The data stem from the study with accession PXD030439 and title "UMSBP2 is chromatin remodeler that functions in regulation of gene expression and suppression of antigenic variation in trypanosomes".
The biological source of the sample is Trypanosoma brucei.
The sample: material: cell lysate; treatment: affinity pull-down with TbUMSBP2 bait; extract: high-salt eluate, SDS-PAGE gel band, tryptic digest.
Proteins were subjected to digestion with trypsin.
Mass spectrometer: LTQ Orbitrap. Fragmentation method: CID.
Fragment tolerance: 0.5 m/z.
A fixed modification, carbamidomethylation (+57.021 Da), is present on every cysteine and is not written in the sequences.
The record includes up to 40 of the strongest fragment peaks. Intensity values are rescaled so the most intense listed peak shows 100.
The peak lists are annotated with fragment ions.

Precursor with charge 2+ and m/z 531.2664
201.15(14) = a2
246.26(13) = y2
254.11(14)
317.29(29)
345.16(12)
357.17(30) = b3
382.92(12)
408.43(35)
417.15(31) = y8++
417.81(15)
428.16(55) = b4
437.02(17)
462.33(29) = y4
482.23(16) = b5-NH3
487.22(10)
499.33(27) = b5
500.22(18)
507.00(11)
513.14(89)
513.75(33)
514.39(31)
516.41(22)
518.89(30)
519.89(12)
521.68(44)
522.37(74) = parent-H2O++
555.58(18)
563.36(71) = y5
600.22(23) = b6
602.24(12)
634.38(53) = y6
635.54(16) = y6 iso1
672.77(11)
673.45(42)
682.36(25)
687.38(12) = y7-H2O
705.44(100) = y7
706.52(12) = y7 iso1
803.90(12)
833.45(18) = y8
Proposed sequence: DLQAATESAR (confidence 99%)
Chemical formula: C42H72N14O18
Calculated mass: 1060.5149 Da
Precursor mass error: +3.1 ppm
Intensity explained: 52%
Bond coverage: 6 of 9
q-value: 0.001
Measured neutral mass: 1060.518 Da
Residues the ladder does not order: D1-L2, E7-S8, A9-R10